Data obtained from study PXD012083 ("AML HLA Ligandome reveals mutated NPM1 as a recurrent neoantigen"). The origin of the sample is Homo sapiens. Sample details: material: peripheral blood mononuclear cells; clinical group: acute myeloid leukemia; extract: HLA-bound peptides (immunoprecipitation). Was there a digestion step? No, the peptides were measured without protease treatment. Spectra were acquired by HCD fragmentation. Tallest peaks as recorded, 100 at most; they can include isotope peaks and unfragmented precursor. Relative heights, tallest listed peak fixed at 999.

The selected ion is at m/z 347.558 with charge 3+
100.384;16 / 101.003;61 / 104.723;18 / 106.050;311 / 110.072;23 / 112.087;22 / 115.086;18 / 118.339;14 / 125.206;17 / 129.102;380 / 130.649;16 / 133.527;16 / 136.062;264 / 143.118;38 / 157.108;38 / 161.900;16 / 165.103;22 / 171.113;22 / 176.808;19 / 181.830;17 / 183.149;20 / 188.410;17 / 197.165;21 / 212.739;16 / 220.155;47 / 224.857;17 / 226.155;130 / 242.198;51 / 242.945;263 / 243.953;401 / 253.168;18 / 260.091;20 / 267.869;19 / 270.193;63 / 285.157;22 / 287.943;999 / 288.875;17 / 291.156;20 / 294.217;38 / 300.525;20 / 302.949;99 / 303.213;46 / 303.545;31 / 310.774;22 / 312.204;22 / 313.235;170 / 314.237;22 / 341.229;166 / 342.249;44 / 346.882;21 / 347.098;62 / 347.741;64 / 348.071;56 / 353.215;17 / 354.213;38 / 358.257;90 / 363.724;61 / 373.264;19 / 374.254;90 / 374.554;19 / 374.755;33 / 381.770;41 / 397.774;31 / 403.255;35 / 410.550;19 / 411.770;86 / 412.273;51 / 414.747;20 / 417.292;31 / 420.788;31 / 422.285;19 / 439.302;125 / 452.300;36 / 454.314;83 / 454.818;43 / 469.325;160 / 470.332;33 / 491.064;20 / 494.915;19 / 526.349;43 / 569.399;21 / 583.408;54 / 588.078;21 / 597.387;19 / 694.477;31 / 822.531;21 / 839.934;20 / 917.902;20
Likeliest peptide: RLAKPKAGIS - 0.99
Modifications: none | Backbone bonds with an ion: 6 of 9 | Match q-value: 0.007 | Protein's organism: Homo sapiens | Observed mass: 1039.652 Da | Order taken from the database: R1-L2, P5-K6, A7-G8
Fragment annotation: {"106.05": "y1", "313.24": "a3", "341.23": "b3", "469.33": "b4", "374.25": "b7-H2O²⁺", "411.77": "b8²⁺", "270.19": "b2", "412.27": "b8²⁺+i", "242.20": "a2", "354.21": "int. PKAG", "452.30": "b4-NH3", "403.26": "b8-NH3²⁺", "374.76": "b7-H2O²⁺+i", "470.33": "b4+i", "694.48": "b6", "112.09": "imm(R-NH3)", "314.24": "a3+i", "822.53": "b8", "253.17": "b2-NH3"}